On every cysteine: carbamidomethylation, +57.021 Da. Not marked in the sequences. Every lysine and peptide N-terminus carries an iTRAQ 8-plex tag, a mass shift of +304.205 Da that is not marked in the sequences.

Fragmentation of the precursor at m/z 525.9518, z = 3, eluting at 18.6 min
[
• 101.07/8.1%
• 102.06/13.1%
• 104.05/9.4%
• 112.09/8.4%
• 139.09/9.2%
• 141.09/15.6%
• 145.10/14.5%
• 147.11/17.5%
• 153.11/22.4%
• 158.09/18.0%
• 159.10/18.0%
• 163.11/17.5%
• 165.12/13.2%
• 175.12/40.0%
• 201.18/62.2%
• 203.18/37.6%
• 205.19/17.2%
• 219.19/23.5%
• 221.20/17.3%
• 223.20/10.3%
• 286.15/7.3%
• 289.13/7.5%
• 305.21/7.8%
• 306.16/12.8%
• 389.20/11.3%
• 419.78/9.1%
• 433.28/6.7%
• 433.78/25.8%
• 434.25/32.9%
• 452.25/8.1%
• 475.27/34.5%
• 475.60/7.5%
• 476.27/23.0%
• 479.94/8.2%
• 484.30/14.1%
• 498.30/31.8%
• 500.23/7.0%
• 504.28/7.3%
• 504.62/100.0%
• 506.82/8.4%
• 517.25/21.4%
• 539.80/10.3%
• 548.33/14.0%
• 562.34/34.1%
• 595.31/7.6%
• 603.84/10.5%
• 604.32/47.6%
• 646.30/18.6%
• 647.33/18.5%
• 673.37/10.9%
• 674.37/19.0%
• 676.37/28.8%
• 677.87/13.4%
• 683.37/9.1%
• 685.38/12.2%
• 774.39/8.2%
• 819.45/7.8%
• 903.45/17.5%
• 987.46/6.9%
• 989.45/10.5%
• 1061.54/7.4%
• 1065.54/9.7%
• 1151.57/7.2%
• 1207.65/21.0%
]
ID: EKEQM[+15.9949]MR
Certainty: 0.98
Calculated monoisotopic mass: 1574.8370 Da
Matched intensity: 33%
Neutral mass: 1574.834 Da
Residues whose order the peaks leave open: none
Ions assigned:
504.62,p-CH4SO 3+
175.12,y1
562.34,b4 2+
434.25,b1
498.30,b3 2+
433.78,b2 2+
517.25,y4-CH4SO
158.09,y1-NH3
102.06,immonium E
306.16,y2
389.20,y3-CH4SO
104.05,immonium M
112.09,immonium R-NH3
101.07,immonium Q
289.13,y2-NH3

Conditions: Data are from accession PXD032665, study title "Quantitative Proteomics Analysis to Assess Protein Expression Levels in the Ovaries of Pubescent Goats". Material from Capra hircus was analysed. Conditions of this sample: strain: Anhui white goat; material: ovary; itraq mix: prepubertal and pubertal ovaries. Enzyme used for proteolysis: trypsin. Data acquired on Q Exactive HF.